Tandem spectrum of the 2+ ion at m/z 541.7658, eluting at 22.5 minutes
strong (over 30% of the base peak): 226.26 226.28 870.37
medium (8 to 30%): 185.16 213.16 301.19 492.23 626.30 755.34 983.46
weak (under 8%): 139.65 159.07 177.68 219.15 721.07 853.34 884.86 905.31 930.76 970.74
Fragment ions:
mz,ion
185.16,a2
213.16,b2
492.23,y8++
626.30,y5
755.34,y6
853.34,y7-NH3
870.37,y7
983.46,y8
Ranking:
- VLDEANEHR 0.99
Chemical formula: C44H71N15O17
Calculated mass: 1081.5152 Da
Explained intensity: 42%
From protein: Clathrin heavy chain (CHLRE_02g101400v5, A0A2K3E2B8)
Organism: Chlamydomonas reinhardtii
Residues the ladder does not order: A5-R9

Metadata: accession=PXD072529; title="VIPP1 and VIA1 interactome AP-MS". Species in the dataset: Synechocystis sp. PCC 6803 and Chlamydomonas reinhardtii. The study identifies interaction partners of the chloroplast protein VIA1 and the thylakoid remodelling factor VIPP1, using FLAG and anti-VIPP1 co-immunoprecipitation with mass spectrometry in Chlamydomonas reinhardtii under standard and high light, in wild type and via1 backgrounds, with bead-only or untagged controls. A FLAG IP of a tagged VIA1 ortholog in Synechocystis sp. PCC 6803 tests conservation. Experimental condition: extract: co-immunoprecipitation eluate, in-gel trypsin digest. The digesting enzyme was trypsin. For these spectra the fragmentation method was HCD.